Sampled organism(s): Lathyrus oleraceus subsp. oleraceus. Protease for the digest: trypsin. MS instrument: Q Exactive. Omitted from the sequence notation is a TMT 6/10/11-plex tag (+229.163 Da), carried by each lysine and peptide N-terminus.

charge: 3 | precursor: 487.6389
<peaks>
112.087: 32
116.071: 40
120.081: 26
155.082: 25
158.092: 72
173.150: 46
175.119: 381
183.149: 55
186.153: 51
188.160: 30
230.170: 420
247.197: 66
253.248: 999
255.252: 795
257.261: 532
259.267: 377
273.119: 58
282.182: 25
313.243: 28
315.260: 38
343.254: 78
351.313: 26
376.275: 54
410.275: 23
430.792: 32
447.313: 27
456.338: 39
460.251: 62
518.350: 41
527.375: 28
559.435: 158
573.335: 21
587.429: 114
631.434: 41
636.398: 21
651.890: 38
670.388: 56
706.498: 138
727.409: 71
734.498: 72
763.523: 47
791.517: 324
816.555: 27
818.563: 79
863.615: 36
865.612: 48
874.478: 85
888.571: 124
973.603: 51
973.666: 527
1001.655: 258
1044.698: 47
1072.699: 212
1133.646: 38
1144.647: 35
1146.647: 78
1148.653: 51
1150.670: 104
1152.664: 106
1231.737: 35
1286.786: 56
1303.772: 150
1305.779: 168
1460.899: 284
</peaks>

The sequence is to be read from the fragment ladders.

For the precursor at m/z 487.6389 in charge state 3+, the neutral mass is 1459.895 Da.

y ions, from the C-terminus, starting at water plus a proton (19.018):
y1 175.119: +156.101 = R
y? 460.251: +285.132 = a gap that may be E + R, or V + W (this step gives no order)
y? 573.335: +113.084 = L/I
y? 670.388: +97.053 = P
y? 727.409: +57.021 = G
y? 874.478: +147.069 = F
Interval from the last y ion to the full peptide (MH+): 586.42 = K(+229.16) with the terminal +229.16

b series, N-terminal residue first, counted from a proton (1.007):
b1 587.429: +586.422 = K(+229.16) with the terminal +229.16
b2 734.498: +147.069 = F
b3 791.517: +57.019 = G
b4 888.571: +97.054 = P
b5 1001.655: +113.084 = L/I
b6 1072.699: +71.044 = A
b8 1286.786: +214.087 = a gap that may be D + V (this step gives no order)
Subtract the last b ion from the whole peptide (MH+, less water): 156.11 = R

From these steps alone: KFGPLA<gap 214.087>R. Each L may be isoleucine.

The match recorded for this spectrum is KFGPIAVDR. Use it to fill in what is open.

214.087 = VD (calculated 214.095)
Calculated mass 1459.892 Da; observed 1459.895 Da.

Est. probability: 99%
Identified fragments:
R-NH3 immonium: 112.087
F immonium: 120.081
y1-NH3: 158.092
y1: 175.119
intact tag: 230.170
y2-NH3: 273.119
PIA internal: 282.182
y4: 460.251
a1: 559.435
y5: 573.335
b1: 587.429
y6: 670.388
a2: 706.498
y7: 727.409
b2: 734.498
a3: 763.523
b3: 791.517
y8: 874.478
b4: 888.571
a5: 973.666
b5: 1001.655
a6: 1044.698
b6: 1072.699
b8: 1286.786
parent: 1460.899